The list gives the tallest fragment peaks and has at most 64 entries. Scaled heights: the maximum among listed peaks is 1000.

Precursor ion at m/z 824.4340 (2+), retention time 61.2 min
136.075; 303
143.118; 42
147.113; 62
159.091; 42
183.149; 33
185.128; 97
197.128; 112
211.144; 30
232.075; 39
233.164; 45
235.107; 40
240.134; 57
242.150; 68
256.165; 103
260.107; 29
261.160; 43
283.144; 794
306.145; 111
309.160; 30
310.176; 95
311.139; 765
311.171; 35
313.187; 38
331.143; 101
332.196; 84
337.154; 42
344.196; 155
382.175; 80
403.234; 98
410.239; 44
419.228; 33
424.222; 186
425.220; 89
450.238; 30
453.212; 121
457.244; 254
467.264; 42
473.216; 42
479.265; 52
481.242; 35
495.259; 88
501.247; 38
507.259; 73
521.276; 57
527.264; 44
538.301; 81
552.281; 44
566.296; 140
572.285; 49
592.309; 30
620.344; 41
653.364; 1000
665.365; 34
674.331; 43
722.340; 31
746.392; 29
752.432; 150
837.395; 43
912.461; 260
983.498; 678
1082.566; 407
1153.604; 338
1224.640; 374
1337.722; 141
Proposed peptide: YFIAAVAC(cam)VPVFYK
How sure: firm, 99%
Also possible: none found
PTMs: carbamidomethylation on C8 | Formula: C82H118N16O18S | Calculated mass: 1646.8531 Da | Precursor mass error: +0.2 ppm | Bond coverage: 11 of 13 | Observed mass: 1646.853 Da | Peptide ends: one end was not made by the enzyme
Fragment annotation: 653.364 (y5), 283.144 (a2), 311.139 (b2), 983.498 (y8), 1082.566 (y9), 1224.640 (y11), 1153.604 (y10), 136.075 (imm. Y), 912.461 (y7), 457.244 (y3), 424.222 (b3), 344.196 (internal-PVF), 752.432 (y6), 1337.722 (y12), 566.296 (b5), 197.128 (internal-VP), 256.165 (internal-IAA), 331.143 (internal-VAC(cam)), 403.234 (internal-FIAA), 185.128 (internal-IA), 310.176 (y2), 495.259 (b4), 332.196 (internal-FIA), 538.301 (y4-H2O), 507.259 (internal-PVFY), 242.150 (internal-AAV), 147.113 (y1), 233.164 (internal-FI-CO), 261.160 (internal-FI), 467.264 (a4), 232.075 (internal-AC(cam)), 313.187 (internal-AAVA), 665.365 (b6), 260.107 (internal-C(cam)V)

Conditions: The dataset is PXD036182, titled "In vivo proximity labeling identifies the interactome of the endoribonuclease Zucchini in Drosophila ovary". Organism(s): Drosophila melanogaster. Conditions of this sample: material: ovary; extract: streptavidin-enriched biotinylated peptides. Enzymatic digestion was performed using trypsin. Instrument = Orbitrap Eclipse; fragmentation = HCD.